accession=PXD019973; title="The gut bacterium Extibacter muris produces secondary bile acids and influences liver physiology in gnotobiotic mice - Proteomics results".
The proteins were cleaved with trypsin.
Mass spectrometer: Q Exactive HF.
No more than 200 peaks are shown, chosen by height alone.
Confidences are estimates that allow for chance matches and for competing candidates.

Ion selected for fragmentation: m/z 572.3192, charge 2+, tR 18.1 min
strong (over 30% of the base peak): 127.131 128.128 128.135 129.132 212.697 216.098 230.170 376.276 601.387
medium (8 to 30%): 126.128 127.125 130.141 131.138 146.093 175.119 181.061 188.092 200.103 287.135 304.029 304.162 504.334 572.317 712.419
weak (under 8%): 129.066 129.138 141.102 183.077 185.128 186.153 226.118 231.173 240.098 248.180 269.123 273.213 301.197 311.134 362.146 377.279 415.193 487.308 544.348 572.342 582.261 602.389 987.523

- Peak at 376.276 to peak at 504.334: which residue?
  The spacing comes out at 128.058. That corresponds to glutamine (Q), residue mass 128.059.

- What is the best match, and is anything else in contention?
  SQAQQPQK[TMT6plex], 99%

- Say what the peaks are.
  y1 376.276
y2 504.334
y3 601.387
b2 216.098
b3 287.135
b4 415.193
y2-NH3 487.308
y4-NH3 712.419
b3-H2O 269.123
p++ 572.317
int(QA) 200.103
int(QP) 226.118
intact tag 230.170
reporter ion 126.128
reporter ion 127.125
reporter ion 127.131
reporter ion 128.128
reporter ion 128.135
reporter ion 129.132
reporter ion 129.138
reporter ion 130.141
reporter ion 131.138
intact tag M+1 231.173
y1 M+1 377.279
y3 M+1 602.389

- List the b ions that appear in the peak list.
  b2, b3 and b4.

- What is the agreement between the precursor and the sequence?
  We calculate m/z 572.3196, so the error is -0.7 ppm.